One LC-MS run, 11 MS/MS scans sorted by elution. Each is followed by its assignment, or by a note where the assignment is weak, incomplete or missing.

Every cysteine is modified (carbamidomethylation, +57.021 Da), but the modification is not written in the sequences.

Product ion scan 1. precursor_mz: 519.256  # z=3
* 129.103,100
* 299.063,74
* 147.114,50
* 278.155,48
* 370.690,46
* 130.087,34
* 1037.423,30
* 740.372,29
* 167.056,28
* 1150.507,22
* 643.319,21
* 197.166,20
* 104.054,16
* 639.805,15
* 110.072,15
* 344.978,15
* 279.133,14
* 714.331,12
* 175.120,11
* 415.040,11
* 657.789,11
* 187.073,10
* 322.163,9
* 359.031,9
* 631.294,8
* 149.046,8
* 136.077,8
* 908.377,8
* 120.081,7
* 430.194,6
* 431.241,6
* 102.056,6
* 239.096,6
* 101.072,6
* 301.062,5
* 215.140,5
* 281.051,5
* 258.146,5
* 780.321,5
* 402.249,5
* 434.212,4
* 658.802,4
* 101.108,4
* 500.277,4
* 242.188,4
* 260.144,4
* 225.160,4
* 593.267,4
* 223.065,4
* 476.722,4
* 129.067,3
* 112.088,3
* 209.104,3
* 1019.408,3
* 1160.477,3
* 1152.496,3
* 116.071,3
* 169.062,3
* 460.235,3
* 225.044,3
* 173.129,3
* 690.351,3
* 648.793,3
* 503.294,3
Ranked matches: {"KIEQYRDETDMK": "90%"}
PTMs: none | Molecular formula: C65H106N18O24S | Monoisotopic mass: 1554.7348 Da | Protein's organism: Candida albicans | Order not fixed by the main ion series: Q4-D10
Peaks accounted for:
129.103,y1-18
147.114,y1
278.155,y2
130.087,y1-17
104.054,Imm-M
639.805,b10^2+
714.331,y11^2+
657.789,y10^2+
631.294,b10-17^2+
136.077,Imm-Y
102.056,Imm-E
101.072,Imm-Q
101.108,a1
242.188,b2
260.144,y2-18
225.160,b2-17
593.267,y9^2+
112.088,Imm-R-17

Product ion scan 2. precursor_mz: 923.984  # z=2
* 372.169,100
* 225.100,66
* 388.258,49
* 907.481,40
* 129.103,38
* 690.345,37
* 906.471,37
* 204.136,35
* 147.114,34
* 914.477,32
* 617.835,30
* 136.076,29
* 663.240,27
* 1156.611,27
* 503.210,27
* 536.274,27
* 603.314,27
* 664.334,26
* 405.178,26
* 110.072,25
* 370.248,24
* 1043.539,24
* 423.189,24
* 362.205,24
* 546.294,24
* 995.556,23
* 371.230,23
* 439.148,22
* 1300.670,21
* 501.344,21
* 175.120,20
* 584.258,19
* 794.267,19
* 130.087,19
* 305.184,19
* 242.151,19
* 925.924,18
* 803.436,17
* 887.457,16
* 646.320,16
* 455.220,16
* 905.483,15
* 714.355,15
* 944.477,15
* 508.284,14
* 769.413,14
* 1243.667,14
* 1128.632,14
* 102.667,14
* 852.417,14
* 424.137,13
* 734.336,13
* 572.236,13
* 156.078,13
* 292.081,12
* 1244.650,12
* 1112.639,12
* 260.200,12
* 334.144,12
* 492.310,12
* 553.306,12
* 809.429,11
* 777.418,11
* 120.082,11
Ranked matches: {"(+42.01)-SELTELHPHHHVQIK": "75%", "other": "25%"}
Peaks accounted for:
388.258,y3
129.103,y1-18
147.114,y1
110.072,Imm-H
370.248,y3-18
995.556,y8
371.230,y3-17
584.258,b5-18
130.087,y1-17
455.220,b4-18
852.417,b7
260.200,y2

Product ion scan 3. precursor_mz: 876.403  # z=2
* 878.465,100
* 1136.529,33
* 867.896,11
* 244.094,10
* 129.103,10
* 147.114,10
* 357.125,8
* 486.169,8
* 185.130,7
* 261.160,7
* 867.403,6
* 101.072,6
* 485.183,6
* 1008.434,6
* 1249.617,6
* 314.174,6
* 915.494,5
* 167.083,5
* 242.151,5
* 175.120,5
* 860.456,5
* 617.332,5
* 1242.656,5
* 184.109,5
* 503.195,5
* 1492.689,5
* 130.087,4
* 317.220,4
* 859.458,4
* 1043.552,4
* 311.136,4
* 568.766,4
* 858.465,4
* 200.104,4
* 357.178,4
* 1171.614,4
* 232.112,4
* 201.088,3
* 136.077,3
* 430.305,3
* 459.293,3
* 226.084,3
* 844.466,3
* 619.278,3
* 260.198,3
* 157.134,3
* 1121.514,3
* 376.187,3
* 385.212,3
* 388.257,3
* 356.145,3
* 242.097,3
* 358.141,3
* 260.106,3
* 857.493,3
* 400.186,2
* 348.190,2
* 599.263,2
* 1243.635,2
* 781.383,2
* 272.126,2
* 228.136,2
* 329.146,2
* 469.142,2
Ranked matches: {"QMNELPEEERDAYK": "90%"}
PTMs: none | Molecular formula: C73H114N20O28S | Monoisotopic mass: 1750.7832 Da | Protein's organism: Candida albicans | Order not fixed by the main ion series: Q1-M2, N3-E4, P6-E8, E9-Y13
Peaks accounted for:
1136.529,y9
867.896,precursor-17^2+
129.103,y1-18
147.114,y1
357.125,b3-17
486.169,b4-17
867.403,precursor-18^2+
101.072,a1
485.183,b4-18
1249.617,y10
503.195,b4
1492.689,y12
130.087,y1-17
568.766,y9^2+
357.178,internal NEL
232.112,a2
136.077,Imm-Y
356.145,b3-18
242.097,b2-18
260.106,b2
781.383,y6

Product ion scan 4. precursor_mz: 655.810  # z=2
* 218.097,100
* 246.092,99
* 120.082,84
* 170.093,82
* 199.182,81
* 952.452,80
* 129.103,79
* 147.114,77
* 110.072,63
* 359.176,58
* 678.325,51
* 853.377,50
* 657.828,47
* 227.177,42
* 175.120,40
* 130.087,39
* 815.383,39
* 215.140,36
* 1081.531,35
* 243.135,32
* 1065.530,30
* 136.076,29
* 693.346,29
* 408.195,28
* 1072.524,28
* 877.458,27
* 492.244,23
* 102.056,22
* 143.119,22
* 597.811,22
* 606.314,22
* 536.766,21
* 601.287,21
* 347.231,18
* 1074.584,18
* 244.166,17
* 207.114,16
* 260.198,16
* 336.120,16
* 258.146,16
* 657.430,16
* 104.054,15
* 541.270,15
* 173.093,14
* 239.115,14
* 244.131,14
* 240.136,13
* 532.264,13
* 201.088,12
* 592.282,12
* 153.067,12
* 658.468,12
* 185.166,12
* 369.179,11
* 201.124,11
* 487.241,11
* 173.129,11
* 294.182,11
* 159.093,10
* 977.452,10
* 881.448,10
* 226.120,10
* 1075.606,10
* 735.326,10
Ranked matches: {"NMIVCSGSDSLK": "99%"}
PTMs: only the fixed ones | Molecular formula: C52H91N15O20S2 | Monoisotopic mass: 1309.6006 Da | Protein's organism: Candida albicans | Order not fixed by the main ion series: N1-M2, G7-D9
Peaks accounted for:
218.097,a2
246.092,b2
952.452,y9
129.103,y1-18
147.114,y1
359.176,b3
853.377,y8
130.087,y1-17
1065.530,y10
693.346,y7
606.314,y6
347.231,y3
260.198,y2
104.054,Imm-M
532.264,y5-17

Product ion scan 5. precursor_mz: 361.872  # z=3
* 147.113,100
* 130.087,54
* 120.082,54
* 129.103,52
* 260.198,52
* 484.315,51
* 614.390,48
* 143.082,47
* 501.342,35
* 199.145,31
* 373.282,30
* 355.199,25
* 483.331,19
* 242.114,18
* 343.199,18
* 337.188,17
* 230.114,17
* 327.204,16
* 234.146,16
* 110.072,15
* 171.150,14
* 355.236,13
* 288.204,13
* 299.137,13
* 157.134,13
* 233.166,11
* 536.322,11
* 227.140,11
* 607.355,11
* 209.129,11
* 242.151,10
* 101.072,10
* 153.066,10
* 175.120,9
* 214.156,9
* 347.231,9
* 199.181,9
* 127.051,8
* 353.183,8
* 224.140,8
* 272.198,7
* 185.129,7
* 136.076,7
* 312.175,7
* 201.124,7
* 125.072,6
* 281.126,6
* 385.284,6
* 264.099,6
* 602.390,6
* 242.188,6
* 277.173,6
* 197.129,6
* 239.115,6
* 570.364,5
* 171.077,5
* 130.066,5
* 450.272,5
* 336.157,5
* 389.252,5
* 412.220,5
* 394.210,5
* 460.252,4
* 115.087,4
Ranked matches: {"HTWGAALLSK": "80%", "other": "20%"}
Peaks accounted for:
147.113,y1
130.087,y1-17
129.103,y1-18
234.146,y2
110.072,Imm-H
347.231,y3
602.390,y6
239.115,b2

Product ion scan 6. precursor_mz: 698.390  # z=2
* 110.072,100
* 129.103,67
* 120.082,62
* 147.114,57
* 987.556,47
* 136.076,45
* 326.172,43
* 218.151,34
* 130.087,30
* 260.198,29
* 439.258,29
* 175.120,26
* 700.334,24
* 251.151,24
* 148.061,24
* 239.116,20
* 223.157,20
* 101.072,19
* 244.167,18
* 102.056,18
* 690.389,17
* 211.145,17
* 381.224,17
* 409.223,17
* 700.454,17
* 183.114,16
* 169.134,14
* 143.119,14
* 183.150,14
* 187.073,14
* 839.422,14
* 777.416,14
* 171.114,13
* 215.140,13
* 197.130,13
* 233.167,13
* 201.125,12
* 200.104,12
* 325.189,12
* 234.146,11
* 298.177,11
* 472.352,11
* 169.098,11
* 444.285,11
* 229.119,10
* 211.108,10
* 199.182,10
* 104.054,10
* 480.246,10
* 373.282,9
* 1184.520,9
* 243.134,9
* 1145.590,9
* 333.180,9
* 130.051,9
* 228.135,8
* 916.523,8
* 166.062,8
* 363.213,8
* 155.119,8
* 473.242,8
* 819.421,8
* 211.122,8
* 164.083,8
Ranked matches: {"AVTHPISPIFDAK": "99%"}
PTMs: none | Molecular formula: C65H102N16O18 | Monoisotopic mass: 1394.7558 Da | Protein's organism: Candida albicans | Order not fixed by the main ion series: A1-V2, T3-H4, P5-I6, P8-I9
Peaks accounted for:
110.072,Imm-H
129.103,y1-18
120.082,Imm-F
147.114,y1
987.556,y9
218.151,y2
130.087,y1-17
244.167,a3
690.389,y6
381.224,a4
409.223,b4
143.119,a2
777.416,y7
171.114,b2
201.125,y2-17
298.177,internal PIS
480.246,y4
333.180,y3
916.523,b9
473.242,internal PIFD

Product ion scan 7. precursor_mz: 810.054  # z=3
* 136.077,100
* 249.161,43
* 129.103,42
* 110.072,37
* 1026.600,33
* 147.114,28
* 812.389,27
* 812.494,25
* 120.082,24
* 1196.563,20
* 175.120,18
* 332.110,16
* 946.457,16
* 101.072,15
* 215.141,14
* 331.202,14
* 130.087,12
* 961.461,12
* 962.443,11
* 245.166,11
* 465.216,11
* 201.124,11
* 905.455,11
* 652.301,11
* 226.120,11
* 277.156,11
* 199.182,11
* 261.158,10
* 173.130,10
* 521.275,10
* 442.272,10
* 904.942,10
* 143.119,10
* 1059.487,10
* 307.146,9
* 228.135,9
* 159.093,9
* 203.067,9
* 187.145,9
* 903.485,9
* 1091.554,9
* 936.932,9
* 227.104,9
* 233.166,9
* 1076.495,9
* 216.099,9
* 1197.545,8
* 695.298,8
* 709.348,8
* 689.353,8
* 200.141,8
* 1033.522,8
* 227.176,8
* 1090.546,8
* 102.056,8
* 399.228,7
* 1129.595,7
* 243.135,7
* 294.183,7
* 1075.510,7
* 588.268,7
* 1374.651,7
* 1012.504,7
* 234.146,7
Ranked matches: {"LYNNDGSQNIIHDASHALGTCK": "90%"}
PTMs: only the fixed ones | Molecular formula: C101H158N32O36S | Monoisotopic mass: 2427.1237 Da | Protein's organism: Candida albicans | Order not fixed by the main ion series: L1-Y2, G6-I11, D13-L18, G19-T20
Peaks accounted for:
136.077,Imm-Y
249.161,a2
129.103,y1-18
110.072,Imm-H
147.114,y1
1196.563,y11
101.072,Imm-Q
130.087,y1-17
962.443,y18^2+
465.216,y4
277.156,b2
904.942,y17^2+
1059.487,y10
307.146,y2
1076.495,y20^2+

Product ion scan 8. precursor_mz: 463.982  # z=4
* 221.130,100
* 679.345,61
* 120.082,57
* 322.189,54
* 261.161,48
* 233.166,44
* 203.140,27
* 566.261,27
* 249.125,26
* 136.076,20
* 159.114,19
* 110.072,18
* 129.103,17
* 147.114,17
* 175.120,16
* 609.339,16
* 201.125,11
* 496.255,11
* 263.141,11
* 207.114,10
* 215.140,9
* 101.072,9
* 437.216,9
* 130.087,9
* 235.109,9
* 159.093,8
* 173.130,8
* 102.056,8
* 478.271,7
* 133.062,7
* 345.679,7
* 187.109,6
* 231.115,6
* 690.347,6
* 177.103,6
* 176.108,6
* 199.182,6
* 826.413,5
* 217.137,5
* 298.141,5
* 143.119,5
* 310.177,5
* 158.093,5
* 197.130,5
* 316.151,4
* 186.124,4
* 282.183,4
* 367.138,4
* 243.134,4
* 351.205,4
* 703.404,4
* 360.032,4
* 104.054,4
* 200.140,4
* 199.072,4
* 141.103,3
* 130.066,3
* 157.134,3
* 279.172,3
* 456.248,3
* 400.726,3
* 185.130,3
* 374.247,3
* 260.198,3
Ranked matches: {"ISVNDHVVWDEAHFGK": "60%", "other": "40%"}
Peaks accounted for:
120.082,Imm-F
110.072,Imm-H
129.103,y1-18
147.114,y1
201.125,b2
130.087,y1-17
159.093,Imm-W
173.130,a2
102.056,Imm-E
187.109,y2-17
176.108,y3^2+
186.124,y2-18
282.183,b3-18
351.205,y3
Probably co-isolated: TFIEDFR, charge 2, m/z 464.23; its peaks: y1 175.120, b2 249.125, y2 322.189, y3 437.216, y4 566.261, y5 679.345, y6 826.413

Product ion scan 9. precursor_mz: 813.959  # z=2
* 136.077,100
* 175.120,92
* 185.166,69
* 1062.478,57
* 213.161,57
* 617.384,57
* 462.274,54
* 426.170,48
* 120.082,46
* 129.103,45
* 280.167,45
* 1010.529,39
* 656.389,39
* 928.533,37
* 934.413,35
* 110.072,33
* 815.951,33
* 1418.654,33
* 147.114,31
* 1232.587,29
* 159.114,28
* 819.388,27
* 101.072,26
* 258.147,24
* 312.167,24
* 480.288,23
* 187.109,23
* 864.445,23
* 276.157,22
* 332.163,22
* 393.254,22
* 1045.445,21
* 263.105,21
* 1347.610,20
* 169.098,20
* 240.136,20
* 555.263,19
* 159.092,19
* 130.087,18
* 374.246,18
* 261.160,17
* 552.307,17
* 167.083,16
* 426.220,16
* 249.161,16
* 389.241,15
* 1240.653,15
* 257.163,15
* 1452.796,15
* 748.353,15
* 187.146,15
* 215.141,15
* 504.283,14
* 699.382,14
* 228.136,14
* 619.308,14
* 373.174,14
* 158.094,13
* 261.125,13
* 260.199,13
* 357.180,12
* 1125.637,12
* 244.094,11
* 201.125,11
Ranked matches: {"SVEGIGRPVDMVIVR": "99%"}
PTMs: none | Molecular formula: C70H123N21O21S | Monoisotopic mass: 1625.8923 Da | Protein's organism: Candida albicans | Order not fixed by the main ion series: S1-V2, I5-R7, P8-D10, M11-V12, I13-V14
Peaks accounted for:
175.120,y1
617.384,y5
1010.529,b10
656.389,y12^2+
928.533,y8
159.114,a2
187.109,b2
169.098,b2-18
1240.653,b12
257.163,y2-17
1452.796,b14
699.382,b7
228.136,internal GIG
373.174,b4
158.094,y1-17
357.180,internal EGIG

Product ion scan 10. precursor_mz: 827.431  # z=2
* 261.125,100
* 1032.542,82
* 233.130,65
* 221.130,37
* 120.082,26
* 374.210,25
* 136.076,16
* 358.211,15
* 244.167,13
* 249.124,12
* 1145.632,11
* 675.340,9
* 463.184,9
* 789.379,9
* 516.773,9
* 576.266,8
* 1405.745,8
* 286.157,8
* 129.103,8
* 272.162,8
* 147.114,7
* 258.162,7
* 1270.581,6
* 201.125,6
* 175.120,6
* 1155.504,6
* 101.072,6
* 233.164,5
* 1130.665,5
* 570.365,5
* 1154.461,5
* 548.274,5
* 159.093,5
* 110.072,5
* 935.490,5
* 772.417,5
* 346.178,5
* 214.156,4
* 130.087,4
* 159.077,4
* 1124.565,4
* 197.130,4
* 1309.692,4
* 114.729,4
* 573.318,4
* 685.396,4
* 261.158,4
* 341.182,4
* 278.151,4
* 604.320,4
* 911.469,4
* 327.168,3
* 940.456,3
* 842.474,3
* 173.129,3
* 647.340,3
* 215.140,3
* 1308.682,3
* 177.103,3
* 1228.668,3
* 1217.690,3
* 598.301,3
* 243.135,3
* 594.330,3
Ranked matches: {"TFPYLPYSDLVNPK": "99%"}
PTMs: none | Molecular formula: C80H116N16O22 | Monoisotopic mass: 1652.8450 Da | Protein's organism: Candida albicans | Order not fixed by the main ion series: T1-F2, L10-V11
Peaks accounted for:
261.125,internal PY
1032.542,y9
233.130,internal PY-28
221.130,a2
120.082,Imm-F
374.210,internal PYL
136.076,Imm-Y
358.211,y3
244.167,y2
249.124,b2
1145.632,y10
675.340,internal PYSDLV
463.184,internal PYSD
516.773,y9^2+
576.266,internal PYSDL
1405.745,y12
129.103,y1-18
147.114,y1
570.365,y5
935.490,y8
772.417,y7
346.178,b3
130.087,y1-17
1309.692,y11 isotope
573.318,y10^2+
685.396,y6
341.182,y3-17
604.320,b5-18
1308.682,y11

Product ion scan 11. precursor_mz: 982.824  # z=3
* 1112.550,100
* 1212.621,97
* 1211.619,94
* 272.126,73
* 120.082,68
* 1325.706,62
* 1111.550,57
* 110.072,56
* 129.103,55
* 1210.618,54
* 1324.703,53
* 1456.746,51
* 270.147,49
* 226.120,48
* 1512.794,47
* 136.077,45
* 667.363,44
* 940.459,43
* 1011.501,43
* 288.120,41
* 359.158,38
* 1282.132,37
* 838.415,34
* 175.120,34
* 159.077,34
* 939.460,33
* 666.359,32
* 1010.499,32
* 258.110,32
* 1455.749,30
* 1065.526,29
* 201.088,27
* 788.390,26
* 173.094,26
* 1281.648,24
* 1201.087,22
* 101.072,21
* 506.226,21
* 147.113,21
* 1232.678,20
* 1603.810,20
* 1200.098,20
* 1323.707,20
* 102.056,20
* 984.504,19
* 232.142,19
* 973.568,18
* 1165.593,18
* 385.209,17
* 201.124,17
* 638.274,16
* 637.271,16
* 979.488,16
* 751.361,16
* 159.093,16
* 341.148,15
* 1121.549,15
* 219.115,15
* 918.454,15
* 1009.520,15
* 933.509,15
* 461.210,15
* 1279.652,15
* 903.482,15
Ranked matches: {"GDVIYSAETDVHFPHLSVGDTLEFAAR": "90%"}
PTMs: none | Molecular formula: C132H196N34O43 | Monoisotopic mass: 2945.4196 Da | Order not fixed by the main ion series: G1-V3, S6-F13, P14-L16, S17-V18, G19-A26
Peaks accounted for:
1112.550,y20-17^2+
272.126,b3
120.082,Imm-F
110.072,Imm-H
1512.794,y14
136.077,Imm-Y
288.120,internal SAE
359.158,internal SVGD
175.120,y1
1200.098,y22^2+
102.056,Imm-E
1165.593,y11
385.209,b4
979.488,y9

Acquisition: The biological source of the sample is Candida albicans. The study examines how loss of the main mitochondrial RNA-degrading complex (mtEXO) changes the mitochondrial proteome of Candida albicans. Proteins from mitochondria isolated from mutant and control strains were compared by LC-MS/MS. Sample details: material: isolated mitochondria; extract: FASP trypsin digest. Proteolysis: trypsin. Recorded with HCD fragmentation (instrument: LTQ Orbitrap Elite).